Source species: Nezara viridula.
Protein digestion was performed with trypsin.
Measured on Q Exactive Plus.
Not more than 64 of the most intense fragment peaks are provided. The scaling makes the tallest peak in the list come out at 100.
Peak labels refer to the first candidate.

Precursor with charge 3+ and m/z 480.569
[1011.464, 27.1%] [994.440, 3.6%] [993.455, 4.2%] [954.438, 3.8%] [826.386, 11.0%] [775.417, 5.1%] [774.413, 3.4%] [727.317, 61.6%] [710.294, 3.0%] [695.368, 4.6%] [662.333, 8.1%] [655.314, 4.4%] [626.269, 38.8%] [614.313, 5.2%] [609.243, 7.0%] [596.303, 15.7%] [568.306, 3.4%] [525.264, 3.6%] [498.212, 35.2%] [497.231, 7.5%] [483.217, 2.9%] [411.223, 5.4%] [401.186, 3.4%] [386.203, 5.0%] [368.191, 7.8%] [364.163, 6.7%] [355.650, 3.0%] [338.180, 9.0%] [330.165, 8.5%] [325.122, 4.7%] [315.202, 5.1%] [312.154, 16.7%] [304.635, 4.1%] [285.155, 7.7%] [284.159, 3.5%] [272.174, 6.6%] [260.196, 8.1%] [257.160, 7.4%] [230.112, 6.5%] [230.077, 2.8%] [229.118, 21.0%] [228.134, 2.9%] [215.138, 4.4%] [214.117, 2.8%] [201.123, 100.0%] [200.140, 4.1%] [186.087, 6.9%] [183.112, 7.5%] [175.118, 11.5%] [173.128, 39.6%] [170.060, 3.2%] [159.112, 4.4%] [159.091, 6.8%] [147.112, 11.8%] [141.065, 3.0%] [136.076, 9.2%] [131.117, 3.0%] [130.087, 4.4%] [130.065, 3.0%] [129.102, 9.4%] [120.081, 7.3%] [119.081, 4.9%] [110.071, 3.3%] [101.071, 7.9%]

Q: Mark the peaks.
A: 175.118 is y(1) +R; 338.180 is y(2) +Y; 498.212 is y(3) +C[+57.0215]; 626.269 is y(4) +Q; 727.317 is y(5) +T; 364.163 is y(5)²⁺; 826.386 is y(6) +V; 954.438 is y(8) +GA; 1011.464 is y(9) +G; 229.118 is b(2) +DL; 330.165 is b(3) +T; 614.313 is b(7); 609.243 is y(4)-NH3; 710.294 is y(5)-NH3; 355.650 is y(5)-NH3²⁺; 993.455 is y(9)-H2O; 994.440 is y(9)-NH3; 497.231 is y(9)-H2O²⁺; 312.154 is b(3)-H2O; 411.223 is b(4)-H2O; 525.264 is b(6)-H2O; 596.303 is b(7)-H2O; 695.368 is b(8)-H2O; 201.123 is a(2); 186.087 is internal GGA; 214.117 is internal VGG; 215.138 is internal LT; 228.134 is internal GAV; 230.112 is internal TQ; 285.155 is internal VGGA; 101.071 is imm Q; 136.076 is imm Y

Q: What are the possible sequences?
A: DLTVGGAVTQC[+57.0215]YR
Reliability: secure, 99%